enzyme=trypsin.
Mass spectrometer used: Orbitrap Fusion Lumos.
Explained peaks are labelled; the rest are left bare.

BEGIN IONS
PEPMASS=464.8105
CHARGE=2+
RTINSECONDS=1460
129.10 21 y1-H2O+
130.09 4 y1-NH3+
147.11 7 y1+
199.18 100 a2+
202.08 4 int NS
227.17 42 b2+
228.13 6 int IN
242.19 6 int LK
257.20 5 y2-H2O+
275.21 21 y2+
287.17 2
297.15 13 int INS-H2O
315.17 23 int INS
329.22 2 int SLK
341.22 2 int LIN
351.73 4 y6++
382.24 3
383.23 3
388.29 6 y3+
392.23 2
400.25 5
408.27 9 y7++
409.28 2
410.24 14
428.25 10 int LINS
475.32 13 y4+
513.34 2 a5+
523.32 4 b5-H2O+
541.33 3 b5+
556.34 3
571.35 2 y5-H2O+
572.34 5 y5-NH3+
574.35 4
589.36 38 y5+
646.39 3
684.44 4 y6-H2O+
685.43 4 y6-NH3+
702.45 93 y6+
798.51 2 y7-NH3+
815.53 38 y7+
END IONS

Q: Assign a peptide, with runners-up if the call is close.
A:
1) ILINSLKK | very high, 99%

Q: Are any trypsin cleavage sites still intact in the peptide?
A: It contains 1, located after K7.

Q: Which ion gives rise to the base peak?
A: The identity of the m/z 199.18 peak is a2+: the first 2 residues (IL), charge 1+, minus CO.